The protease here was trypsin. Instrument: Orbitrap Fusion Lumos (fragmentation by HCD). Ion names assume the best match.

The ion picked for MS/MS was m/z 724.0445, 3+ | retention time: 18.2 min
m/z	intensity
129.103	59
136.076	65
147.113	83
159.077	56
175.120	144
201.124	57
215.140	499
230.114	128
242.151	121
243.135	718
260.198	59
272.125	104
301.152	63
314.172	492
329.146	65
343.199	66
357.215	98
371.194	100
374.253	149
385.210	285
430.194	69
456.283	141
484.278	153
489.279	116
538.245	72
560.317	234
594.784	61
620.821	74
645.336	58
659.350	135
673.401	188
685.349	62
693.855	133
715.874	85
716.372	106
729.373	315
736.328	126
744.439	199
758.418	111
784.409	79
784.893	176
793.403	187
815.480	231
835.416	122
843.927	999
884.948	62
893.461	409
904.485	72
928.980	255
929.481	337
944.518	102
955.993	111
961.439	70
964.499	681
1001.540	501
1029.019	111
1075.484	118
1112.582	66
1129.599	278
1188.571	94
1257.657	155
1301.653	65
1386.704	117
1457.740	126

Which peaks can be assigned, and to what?
175.120 (y(1) +R); 374.253 (y(3) +AK); 489.279 (y(4) +D); 560.317 (y(5) +A); 673.401 (y(6) +L); 744.439 (y(7) +A); 815.480 (y(8) +A); 944.518 (y(9) +E); 1001.540 (y(10) +G); 1129.599 (y(11) +Q); 1257.657 (y(12) +Q); 1386.704 (y(13) +E); 693.855 (y(13)^2+); 1457.740 (y(14) +A); 729.373 (y(14)^2+); 793.403 (y(15)^2+ +Q); 843.927 (y(16)^2+ +T); 893.461 (y(17)^2+ +V); 928.980 (y(18)^2+ +A); 964.499 (y(19)^2+ +A); 1029.019 (y(20)^2+ +E); 243.135 (b(2) +LE); 314.172 (b(3) +A); 385.210 (b(4) +A); 484.278 (b(5) +V); 1112.582 (y(11)-NH3); 620.821 (y(12)-NH3^2+); 784.893 (y(15)-NH3^2+); 835.416 (y(16)-NH3^2+); 884.948 (y(17)-NH3^2+); 955.993 (y(19)-NH3^2+); 215.140 (a(2)); 357.215 (a(4)); 456.283 (a(5)); 201.124 (int. VT); 230.114 (int. TQ); 242.151 (int. AAV); 272.125 (int. EAA); 301.152 (int. TQA); 329.146 (int. QAE); 343.199 (int. AAVT); 371.194 (int. EAAV); 430.194 (int. TQAE); 929.481 (y(18)^2+ isotope)

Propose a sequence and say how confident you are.
LEAAVTQAEQQGEAALADAKR
Assignment confidence: very strong

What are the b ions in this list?
b2, b3, b4 and b5.

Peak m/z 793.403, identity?
mz=793.403; ion=y(15)^2+; description=the last 15 residues (QAEQQGEAALADAKR), charge 2+